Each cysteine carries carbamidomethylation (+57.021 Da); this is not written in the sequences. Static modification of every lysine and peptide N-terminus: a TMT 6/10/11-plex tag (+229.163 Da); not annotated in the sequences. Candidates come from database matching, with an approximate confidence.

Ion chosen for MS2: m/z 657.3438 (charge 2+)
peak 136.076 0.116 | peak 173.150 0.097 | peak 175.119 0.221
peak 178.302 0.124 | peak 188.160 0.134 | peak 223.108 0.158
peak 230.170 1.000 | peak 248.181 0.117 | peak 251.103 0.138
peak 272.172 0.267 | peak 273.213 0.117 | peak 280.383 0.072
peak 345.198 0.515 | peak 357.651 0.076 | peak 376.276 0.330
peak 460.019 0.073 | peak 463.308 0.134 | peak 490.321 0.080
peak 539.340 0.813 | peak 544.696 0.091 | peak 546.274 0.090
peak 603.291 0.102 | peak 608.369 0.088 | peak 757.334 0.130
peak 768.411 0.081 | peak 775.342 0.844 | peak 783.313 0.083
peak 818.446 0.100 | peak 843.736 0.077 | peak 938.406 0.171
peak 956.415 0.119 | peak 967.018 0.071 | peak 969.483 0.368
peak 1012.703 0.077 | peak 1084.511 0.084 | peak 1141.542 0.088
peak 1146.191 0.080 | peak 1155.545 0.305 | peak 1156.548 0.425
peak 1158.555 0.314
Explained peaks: 136.076 (imm. Y) | 230.170 (tag ion) | 345.198 (b1) | 376.276 (y1) | 539.340 (y2) | 546.274 (b4) | 603.291 (b5) | 757.334 (b7-18) | 768.411 (y5) | 775.342 (b7) | 938.406 (b8) | 969.483 (y8)
Leading candidate: DSGGGGDYK 0.99
Formula: C50[13C]8H90N12[15N]2O20
Matched intensity: 54%
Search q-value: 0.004
From protein: Extracellular sulfatase Sulf-2 (Sulf2, Q8CFG0)
Residues: 510-518
Species: Mus musculus

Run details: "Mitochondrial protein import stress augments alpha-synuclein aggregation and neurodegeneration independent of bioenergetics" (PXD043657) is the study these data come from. The biological material was derived from Mus musculus. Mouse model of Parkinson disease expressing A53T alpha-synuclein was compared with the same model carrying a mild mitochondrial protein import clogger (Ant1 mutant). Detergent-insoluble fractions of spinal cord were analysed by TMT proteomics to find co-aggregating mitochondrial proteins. The enzyme used for digestion was trypsin. Source instrument: Orbitrap Fusion Lumos.